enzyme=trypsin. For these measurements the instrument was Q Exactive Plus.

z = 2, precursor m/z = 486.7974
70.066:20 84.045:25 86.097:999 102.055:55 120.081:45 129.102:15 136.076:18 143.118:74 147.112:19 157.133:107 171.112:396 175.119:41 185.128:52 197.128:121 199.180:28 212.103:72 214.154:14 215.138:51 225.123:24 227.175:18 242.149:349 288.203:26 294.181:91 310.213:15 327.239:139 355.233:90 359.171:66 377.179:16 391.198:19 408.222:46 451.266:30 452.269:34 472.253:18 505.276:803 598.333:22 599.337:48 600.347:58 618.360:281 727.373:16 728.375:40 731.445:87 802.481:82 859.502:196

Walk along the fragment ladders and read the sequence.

Converting the precursor at m/z 486.7974 (2+) to neutral mass gives 971.580 Da.

y series, reading in from the C-terminus, initial value water plus a proton (19.018):
y1 147.112: +128.094 = K
y2 294.181: +147.069 = F
y3 408.222: +114.041 = N
y4 505.276: +97.054 = P
y5 618.360: +113.084 = L/I
y6 731.445: +113.085 = L/I
y7 802.481: +71.036 = A
y8 859.502: +57.021 = G
From the last y ion to the intact peptide (MH+): 113.09 = L/I

b-ion series, N-terminus onward, starting at 1.007 (a proton):
b2 171.112: +170.105 = maybe A + V, or G + L/I; order not shown
b3 242.149: +71.037 = A
b4 355.233: +113.084 = L/I

Peptide: LGAIIPNFK | calculated mass: 971.580 Da. The steps do not tell L from I, so the letters chosen there are not shown by the ladders.

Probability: 99%
Peaks accounted for:
- immonium P, 70.066
- immonium L/I, 86.097
- immonium F, 120.081
- y1-H2O, 129.102
- a2, 143.118
- y1, 147.112
- internal-AI-CO, 157.133
- b2, 171.112
- internal-AI, 185.128
- internal-II-CO, 199.180
- internal-PN, 212.103
- a3, 214.154
- internal-II, 227.175
- b3, 242.149
- y2, 294.181
- a4, 327.239
- b4, 355.233
- internal-PNF, 359.171
- y3-NH3, 391.198
- y3, 408.222
- internal-IPNF, 472.253
- y4, 505.276
- y5, 618.360
- y6, 731.445
- y7, 802.481
- y8, 859.502